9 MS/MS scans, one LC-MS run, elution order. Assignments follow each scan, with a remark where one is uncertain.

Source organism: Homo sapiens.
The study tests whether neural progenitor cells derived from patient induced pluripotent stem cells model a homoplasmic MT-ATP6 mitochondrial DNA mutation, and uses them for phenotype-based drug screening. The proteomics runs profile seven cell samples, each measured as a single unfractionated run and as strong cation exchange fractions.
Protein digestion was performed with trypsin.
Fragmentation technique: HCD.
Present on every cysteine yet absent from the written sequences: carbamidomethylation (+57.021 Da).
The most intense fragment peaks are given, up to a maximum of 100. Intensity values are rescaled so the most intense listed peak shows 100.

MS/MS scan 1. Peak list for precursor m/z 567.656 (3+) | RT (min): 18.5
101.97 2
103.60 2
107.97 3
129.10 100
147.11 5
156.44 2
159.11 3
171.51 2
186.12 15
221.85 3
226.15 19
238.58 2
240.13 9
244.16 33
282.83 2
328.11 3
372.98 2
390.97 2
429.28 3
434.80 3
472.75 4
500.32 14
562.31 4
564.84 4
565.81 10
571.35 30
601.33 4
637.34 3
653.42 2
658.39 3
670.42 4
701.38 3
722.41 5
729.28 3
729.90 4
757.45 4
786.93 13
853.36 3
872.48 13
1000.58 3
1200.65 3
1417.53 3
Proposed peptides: {"KEESVKKDSVAAGKPK": "high, 99%"}
Explained peaks: 129.10 (y1-H2O) | 147.11 (y1) | 186.12 (int. GK) | 226.15 (y2-H2O) | 240.13 (b2-H2O) | 244.16 (y2) | 429.28 (y4) | 472.75 (b8^2) | 500.32 (y5) | 564.84 (y11^2) | 565.81 (b10^2) | 571.35 (y6) | 601.33 (b11^2) | 670.42 (y7) | 701.38 (b6) | 722.41 (y14^2) | 757.45 (y8) | 786.93 (y15^2) | 872.48 (y9) | 1000.58 (y10)

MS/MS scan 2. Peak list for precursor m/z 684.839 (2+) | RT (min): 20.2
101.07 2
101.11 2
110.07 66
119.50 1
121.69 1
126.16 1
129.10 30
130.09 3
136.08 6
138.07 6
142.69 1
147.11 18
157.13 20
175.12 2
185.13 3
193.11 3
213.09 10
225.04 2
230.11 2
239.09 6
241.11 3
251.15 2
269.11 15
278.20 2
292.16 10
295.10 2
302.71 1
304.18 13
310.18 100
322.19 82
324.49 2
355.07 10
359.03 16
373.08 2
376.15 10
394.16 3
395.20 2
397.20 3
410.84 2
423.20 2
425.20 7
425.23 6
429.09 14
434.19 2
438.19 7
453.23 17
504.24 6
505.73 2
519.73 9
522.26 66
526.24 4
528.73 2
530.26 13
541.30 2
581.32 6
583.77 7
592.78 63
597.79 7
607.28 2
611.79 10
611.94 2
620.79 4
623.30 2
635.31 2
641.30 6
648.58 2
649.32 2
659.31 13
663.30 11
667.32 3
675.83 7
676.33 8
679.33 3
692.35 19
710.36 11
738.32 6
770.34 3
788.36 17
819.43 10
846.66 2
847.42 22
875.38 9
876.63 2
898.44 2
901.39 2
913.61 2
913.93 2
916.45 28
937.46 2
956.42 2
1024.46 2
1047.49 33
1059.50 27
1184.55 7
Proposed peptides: {"ALHMKEHPDYK": "high, 99%"}
Explained peaks: 101.11 (Imm-K) | 110.07 (Imm-H) | 129.10 (y1-H2O) | 130.09 (y1-NH3) | 136.08 (Imm-Y) | 147.11 (y1) | 157.13 (a2) | 185.13 (b2) | 213.09 (int. PD) | 241.11 (int. HM-CO) | 251.15 (int. LH) | 269.11 (int. HM) | 292.16 (y2-H2O) | 304.18 (b3-H2O) | 310.18 (y2) | 322.19 (b3) | 376.15 (int. PDY) | 395.20 (int. KEH) | 397.20 (int. HMK) | 425.20 (y3) | 425.23 (a4) | 453.23 (b4) | 504.24 (y4-H2O) | 522.26 (y4) | 526.24 (int. HMKE) | 530.26 (b9^2) | 581.32 (b5) | 583.77 (y9-H2O^2) | 592.78 (y9^2) | 611.79 (b10^2) | 641.30 (y5-H2O) | 649.32 (y10^2) | 659.31 (y5) | 675.83 (precursor-H2O^2) | 676.33 (precursor-H2O^2+i) | 692.35 (b6-H2O) | 710.36 (b6) | 770.34 (y6-H2O) | 788.36 (y6) | 819.43 (a7) | 847.42 (b7) | 898.44 (y7-H2O) | 916.45 (y7) | 1047.49 (y8) | 1059.50 (b9) | 1184.55 (y9)

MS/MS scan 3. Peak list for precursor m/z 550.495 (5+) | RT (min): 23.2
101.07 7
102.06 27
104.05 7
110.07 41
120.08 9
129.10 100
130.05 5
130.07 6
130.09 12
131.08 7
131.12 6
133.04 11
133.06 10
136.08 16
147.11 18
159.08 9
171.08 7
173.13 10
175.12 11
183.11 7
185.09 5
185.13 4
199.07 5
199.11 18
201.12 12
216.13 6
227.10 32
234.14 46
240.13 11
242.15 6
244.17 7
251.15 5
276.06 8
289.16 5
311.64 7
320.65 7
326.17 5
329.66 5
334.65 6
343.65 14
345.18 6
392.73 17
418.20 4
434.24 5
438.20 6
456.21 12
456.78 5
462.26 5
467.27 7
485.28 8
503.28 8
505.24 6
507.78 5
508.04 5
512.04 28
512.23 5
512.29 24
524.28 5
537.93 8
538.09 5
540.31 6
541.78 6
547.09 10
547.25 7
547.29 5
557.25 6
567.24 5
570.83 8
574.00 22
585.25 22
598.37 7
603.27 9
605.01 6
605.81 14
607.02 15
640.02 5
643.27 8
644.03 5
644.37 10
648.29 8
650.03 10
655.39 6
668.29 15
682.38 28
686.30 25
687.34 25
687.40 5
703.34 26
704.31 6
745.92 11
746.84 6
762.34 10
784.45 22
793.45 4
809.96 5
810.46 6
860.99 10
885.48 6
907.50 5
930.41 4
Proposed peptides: {"ESKEETPEVTKVNHVEKPPKVESK": "high, 99%"}
Explained peaks: 102.06 (a1) | 110.07 (Imm-H) | 129.10 (y1-H2O) | 130.09 (y1-NH3) | 147.11 (y1) | 199.07 (b2-H2O) | 216.13 (y2-H2O) | 234.14 (y2) | 326.17 (int. PEV) | 343.65 (b6-H2O^2) | 345.18 (b3) | 392.73 (y7^2) | 456.21 (b4-H2O) | 456.78 (y8^2) | 462.26 (y4) | 512.29 (y9-H2O^2) | 540.31 (y14^3) | 547.09 (precursor-NH3^5) | 557.25 (b10-NH3^2) | 570.83 (y10^2) | 574.00 (y15^3) | 585.25 (b5-H2O) | 607.02 (y16^3) | 650.03 (y17^3) | 682.38 (y18^3) | 686.30 (b6-H2O) | 687.40 (y6) | 704.31 (b6) | 745.92 (y13^2) | 784.45 (y7) | 809.96 (y14^2) | 810.46 (y14^2+i) | 930.41 (b8)

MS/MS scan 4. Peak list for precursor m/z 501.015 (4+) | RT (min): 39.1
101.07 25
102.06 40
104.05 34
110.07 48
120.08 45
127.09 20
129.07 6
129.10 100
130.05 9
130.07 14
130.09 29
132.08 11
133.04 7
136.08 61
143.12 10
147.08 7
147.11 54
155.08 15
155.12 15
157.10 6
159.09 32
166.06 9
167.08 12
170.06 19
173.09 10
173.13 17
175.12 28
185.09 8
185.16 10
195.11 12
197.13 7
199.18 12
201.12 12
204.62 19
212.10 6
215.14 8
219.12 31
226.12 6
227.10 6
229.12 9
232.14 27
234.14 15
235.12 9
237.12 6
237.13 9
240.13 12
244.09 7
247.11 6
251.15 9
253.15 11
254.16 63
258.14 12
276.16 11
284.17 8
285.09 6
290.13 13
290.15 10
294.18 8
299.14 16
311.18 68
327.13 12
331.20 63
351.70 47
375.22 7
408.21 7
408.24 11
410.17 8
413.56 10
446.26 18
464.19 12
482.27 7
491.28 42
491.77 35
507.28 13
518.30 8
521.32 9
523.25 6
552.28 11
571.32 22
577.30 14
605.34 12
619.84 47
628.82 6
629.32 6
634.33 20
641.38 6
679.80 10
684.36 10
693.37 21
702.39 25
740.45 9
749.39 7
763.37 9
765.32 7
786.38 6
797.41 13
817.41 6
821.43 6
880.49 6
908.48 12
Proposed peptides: {"RPGPPEEPPRELESVPSK": "high, 99%"}
Explained peaks: 102.06 (Imm-E) | 129.10 (y1-H2O) | 130.09 (y1-NH3) | 147.11 (y1) | 157.10 (y3-H2O^2) | 204.62 (b4^2) | 234.14 (y2) | 237.13 (b2-NH3) | 253.15 (b5^2) | 254.16 (b2) | 311.18 (b3) | 331.20 (y3) | 408.24 (b4) | 413.56 (y11^3) | 571.32 (y10^2) | 619.84 (y11^2) | 629.32 (y6-NH3) | 634.33 (b6) | 684.36 (y12^2) | 763.37 (b7) | 797.41 (y14^2)

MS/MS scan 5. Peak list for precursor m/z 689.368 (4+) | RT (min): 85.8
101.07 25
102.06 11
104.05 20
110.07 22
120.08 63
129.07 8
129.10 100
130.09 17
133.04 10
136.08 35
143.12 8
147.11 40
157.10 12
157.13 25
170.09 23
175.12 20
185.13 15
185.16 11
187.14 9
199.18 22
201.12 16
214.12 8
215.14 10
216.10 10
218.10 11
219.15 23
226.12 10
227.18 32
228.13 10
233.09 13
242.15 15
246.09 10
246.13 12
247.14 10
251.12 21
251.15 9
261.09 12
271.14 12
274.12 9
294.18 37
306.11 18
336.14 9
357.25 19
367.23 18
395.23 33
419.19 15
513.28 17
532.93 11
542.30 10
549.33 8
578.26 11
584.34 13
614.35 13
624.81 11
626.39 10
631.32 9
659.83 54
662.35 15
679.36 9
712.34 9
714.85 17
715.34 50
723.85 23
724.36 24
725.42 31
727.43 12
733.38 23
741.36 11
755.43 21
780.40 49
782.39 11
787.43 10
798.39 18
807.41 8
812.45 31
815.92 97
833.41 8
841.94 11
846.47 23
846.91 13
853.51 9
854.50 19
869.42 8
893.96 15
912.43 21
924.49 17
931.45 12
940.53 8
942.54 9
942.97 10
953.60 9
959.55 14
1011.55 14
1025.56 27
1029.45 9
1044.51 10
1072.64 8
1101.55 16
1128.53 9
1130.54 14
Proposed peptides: {"VGDKLLEVNGVALQGAEHHEAVEALR": "high, 99%"}
Explained peaks: 101.07 (Imm-Q) | 102.06 (Imm-E) | 110.07 (Imm-H) | 129.10 (a2) | 157.10 (b2) | 175.12 (y1) | 228.13 (int. GVA) | 271.14 (int. VNG) | 294.18 (y5^2) | 513.28 (b10^2) | 626.39 (b6) | 631.32 (y11^2) | 659.83 (y12^2) | 714.85 (y13-H2O^2) | 715.34 (y13-NH3^2) | 723.85 (y13^2) | 724.36 (y13^2+i) | 727.43 (a7) | 755.43 (b7) | 780.40 (y14^2) | 787.43 (y7) | 807.41 (y15-NH3^2) | 815.92 (y15^2) | 854.50 (b8) | 893.96 (y17^2) | 924.49 (y8) | 1025.56 (b10) | 1044.51 (y9-NH3)

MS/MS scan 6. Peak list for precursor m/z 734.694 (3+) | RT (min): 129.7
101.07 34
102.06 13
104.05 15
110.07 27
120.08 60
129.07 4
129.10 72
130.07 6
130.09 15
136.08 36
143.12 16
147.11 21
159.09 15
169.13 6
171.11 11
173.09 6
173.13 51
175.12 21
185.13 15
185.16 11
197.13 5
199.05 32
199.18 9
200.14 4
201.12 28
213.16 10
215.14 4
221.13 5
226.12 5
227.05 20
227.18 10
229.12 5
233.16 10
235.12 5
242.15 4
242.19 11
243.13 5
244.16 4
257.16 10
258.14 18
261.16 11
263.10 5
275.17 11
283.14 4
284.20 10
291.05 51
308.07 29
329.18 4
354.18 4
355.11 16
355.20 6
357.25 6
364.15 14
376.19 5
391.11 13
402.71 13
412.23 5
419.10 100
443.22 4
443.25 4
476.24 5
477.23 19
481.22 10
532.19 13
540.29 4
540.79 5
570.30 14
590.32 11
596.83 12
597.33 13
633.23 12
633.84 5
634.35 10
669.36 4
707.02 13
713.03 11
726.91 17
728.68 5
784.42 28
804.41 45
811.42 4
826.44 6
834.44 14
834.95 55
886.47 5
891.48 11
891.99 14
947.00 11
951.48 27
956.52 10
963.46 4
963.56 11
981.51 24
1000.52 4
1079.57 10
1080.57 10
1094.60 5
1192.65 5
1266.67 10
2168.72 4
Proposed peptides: {"CMQ[+0.9840]LTDFILKFPHSAHQK": "low, 60%", "CMQLTDFILKFPHSAHQK isolated at M+1": "very low, 30%"}
Either deamidation, or the instrument picked a heavier isotope.
Explained peaks, assuming the first: 101.07 (Imm-Q) | 104.05 (Imm-M) | 110.07 (Imm-H) | 120.08 (Imm-F) | 129.10 (y1-H2O) | 130.09 (y1-NH3) | 147.11 (y1) | 257.16 (y2-H2O) | 258.14 (y2-NH3) | 275.17 (y2) | 354.18 (y6^2) | 364.15 (int. TDF) | 376.19 (int. DFI) | 402.71 (y7^2) | 412.23 (y3) | 476.24 (y8^2) | 477.23 (int. LTDF) | 540.29 (y9^2) | 540.79 (y9^2+i) | 570.30 (y5) | 596.83 (y10^2) | 597.33 (y10^2+i) | 726.91 (y12^2) | 784.42 (y13^2) | 804.41 (y7) | 834.95 (y14^2) | 891.48 (y15^2) | 891.99 (y15^2+i) | 947.00 (y16-H2O^2) | 951.48 (y8) | 1079.57 (y9) | 1080.57 (y9+i) | 1192.65 (y10)

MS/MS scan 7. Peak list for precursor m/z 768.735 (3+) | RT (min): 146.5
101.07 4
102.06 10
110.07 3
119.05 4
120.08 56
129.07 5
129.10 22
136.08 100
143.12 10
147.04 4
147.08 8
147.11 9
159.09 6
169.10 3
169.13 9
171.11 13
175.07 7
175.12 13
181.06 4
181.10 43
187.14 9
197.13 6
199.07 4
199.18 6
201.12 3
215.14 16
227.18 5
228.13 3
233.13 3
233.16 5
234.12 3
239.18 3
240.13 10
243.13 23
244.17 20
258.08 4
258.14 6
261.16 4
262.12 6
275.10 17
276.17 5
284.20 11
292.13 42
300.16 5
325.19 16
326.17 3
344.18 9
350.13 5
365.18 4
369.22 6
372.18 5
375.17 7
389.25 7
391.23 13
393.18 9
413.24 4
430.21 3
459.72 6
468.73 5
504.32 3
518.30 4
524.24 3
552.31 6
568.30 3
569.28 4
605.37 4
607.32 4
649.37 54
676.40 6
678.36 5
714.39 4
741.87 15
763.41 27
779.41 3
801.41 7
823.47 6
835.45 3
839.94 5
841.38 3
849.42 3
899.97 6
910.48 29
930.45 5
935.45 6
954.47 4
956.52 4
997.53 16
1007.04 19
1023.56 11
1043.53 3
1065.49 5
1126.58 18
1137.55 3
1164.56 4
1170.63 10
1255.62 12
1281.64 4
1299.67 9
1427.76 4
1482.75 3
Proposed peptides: {"YQTLELEKEFLFNPYLTR": "high, 99%"}
Explained peaks: 101.07 (Imm-Q) | 102.06 (Imm-E) | 120.08 (Imm-F) | 136.08 (Imm-Y) | 175.12 (y1) | 187.14 (int. TL-CO) | 197.13 (int. TL-H2O) | 215.14 (int. TL) | 233.16 (int. FL-CO) | 234.12 (int. FN-CO) | 240.13 (int. EK-H2O) | 243.13 (int. LE) | 258.14 (int. EK) | 261.16 (int. FL) | 262.12 (int. FN) | 275.10 (b2-NH3) | 276.17 (y2) | 292.13 (b2) | 325.19 (y5^2) | 326.17 (int. TLE-H2O) | 344.18 (int. TLE) | 365.18 (a3) | 372.18 (int. ELE) | 375.17 (b3-H2O) | 389.25 (y3) | 393.18 (b3) | 518.30 (int. KEFL) | 552.31 (y4) | 649.37 (y5) | 714.39 (y11^2) | 763.41 (y6) | 835.45 (y13^2) | 899.97 (y14^2) | 910.48 (y7) | 956.52 (y15^2) | 1007.04 (y16^2) | 1023.56 (y8) | 1170.63 (y9) | 1281.64 (b10) | 1299.67 (y10) | 1427.76 (y11)

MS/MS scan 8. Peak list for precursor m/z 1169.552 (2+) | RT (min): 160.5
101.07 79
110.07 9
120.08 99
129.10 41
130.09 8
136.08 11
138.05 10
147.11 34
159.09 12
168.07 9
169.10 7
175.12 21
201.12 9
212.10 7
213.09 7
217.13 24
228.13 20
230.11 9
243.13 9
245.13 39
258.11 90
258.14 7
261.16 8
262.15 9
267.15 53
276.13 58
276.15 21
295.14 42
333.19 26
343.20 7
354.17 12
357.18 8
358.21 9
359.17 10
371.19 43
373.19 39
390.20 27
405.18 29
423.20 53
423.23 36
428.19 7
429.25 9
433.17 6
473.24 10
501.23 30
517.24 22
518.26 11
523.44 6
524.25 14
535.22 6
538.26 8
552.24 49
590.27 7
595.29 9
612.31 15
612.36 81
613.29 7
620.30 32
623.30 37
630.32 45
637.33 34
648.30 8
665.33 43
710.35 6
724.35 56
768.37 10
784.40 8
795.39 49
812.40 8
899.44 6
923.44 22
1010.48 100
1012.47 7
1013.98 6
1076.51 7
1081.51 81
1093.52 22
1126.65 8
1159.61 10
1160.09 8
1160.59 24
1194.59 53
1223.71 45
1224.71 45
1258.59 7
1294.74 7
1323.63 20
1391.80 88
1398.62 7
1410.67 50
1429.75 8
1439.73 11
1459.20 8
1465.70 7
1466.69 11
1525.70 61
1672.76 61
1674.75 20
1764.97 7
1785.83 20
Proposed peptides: {"FFQELFDSELASQATAEFEK isolated at M+1": "fairly high, 90%"}
Explained peaks: 101.07 (Imm-Q) | 120.08 (Imm-F) | 129.10 (y1-H2O) | 130.09 (y1-NH3) | 147.11 (y1) | 230.11 (int. QE-CO) | 243.13 (int. EL) | 258.11 (int. QE) | 258.14 (y2-H2O) | 261.16 (int. LF) | 267.15 (a2) | 276.13 (int. FQ) | 276.15 (y2) | 295.14 (b2) | 371.19 (int. QEL) | 390.20 (int. ELF) | 405.18 (int. FQE) | 423.20 (b3) | 423.23 (y3) | 518.26 (int. FQEL) | 524.25 (a4) | 535.22 (b4-NH3) | 552.24 (b4) | 623.30 (y5) | 637.33 (a5) | 648.30 (b5-NH3) | 665.33 (b5) | 724.35 (y6) | 784.40 (a6) | 795.39 (y7) | 812.40 (b6) | 923.44 (y8) | 1010.48 (y9) | 1081.51 (y10) | 1194.59 (y11) | 1323.63 (y12) | 1410.67 (y13) | 1525.70 (y14) | 1672.76 (y15) | 1785.83 (b16)

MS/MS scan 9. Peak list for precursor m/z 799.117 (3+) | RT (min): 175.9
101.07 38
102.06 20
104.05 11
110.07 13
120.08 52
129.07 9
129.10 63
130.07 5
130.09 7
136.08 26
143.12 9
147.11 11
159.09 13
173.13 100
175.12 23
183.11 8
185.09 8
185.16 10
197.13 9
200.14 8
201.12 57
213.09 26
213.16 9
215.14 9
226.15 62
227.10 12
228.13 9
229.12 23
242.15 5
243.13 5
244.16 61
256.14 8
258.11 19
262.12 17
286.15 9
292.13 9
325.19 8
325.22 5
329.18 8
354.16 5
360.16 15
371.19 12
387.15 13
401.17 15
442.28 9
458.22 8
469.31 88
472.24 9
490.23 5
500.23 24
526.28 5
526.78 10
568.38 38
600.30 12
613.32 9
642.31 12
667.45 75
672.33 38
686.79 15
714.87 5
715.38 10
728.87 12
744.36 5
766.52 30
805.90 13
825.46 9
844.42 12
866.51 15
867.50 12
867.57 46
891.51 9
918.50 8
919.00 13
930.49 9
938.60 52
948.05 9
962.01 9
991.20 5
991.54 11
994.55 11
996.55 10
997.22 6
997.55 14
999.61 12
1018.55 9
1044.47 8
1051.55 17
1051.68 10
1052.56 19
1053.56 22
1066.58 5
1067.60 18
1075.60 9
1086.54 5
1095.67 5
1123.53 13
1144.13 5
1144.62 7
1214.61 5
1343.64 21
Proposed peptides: {"LDGDVLMKDVQEIATVVVPKPK isolated at M+1": "fairly high, 90%"}
Explained peaks: 101.07 (Imm-Q) | 102.06 (Imm-E) | 104.05 (Imm-M) | 129.10 (y1-H2O) | 130.09 (y1-NH3) | 147.11 (y1) | 201.12 (a2) | 226.15 (y2-H2O) | 229.12 (b2) | 244.16 (y2) | 325.22 (int. VPK) | 371.19 (int. QEI) | 387.15 (int. DGDV) | 401.17 (b4) | 469.31 (y4) | 472.24 (a5) | 500.23 (b5) | 568.38 (y5) | 613.32 (b6) | 667.45 (y6) | 672.33 (b12^2) | 728.87 (b13^2) | 744.36 (b7) | 766.52 (y7) | 805.90 (b15-H2O^2) | 891.51 (y16^2) | 938.60 (y9) | 948.05 (y17^2) | 1051.68 (y10) | 1086.54 (b10) | 1214.61 (b11) | 1343.64 (b12)